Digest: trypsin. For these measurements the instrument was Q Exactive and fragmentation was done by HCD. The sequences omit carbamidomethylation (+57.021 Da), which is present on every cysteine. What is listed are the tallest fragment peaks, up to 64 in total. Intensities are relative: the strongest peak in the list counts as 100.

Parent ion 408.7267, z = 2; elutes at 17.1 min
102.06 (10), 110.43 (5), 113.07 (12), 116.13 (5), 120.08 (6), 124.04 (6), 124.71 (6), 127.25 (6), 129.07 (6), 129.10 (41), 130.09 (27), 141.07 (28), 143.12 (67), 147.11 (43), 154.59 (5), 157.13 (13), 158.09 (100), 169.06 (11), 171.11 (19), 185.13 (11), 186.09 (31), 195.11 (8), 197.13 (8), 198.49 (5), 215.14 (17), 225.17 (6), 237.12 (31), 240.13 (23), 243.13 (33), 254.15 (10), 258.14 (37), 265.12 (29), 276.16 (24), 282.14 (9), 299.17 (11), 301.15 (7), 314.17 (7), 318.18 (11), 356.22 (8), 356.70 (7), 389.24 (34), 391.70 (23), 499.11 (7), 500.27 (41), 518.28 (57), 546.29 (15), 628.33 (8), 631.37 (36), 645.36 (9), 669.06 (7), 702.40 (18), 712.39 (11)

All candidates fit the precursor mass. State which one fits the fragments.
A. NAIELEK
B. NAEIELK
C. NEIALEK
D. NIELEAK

A, peptide NAIELEK. Compare the matched b and y ions: 8 for A, 5 for B, 4 for C and 2 for D.

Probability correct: 0.99
Assigned peaks: 102.06 = imm. E; 129.10 = y1-H2O; 130.09 = y1-NH3; 147.11 = y1; 157.13 = int AI-CO; 158.09 = a2; 169.06 = b2-NH3; 185.13 = int AI; 186.09 = b2; 215.14 = int IE-CO; 243.13 = int IE; 258.14 = y2-H2O; 276.16 = y2; 282.14 = b3-NH3; 299.17 = b3; 314.17 = int AIE; 356.22 = int IEL; 389.24 = y3; 500.27 = y4-H2O; 518.28 = y4; 631.37 = y5; 702.40 = y6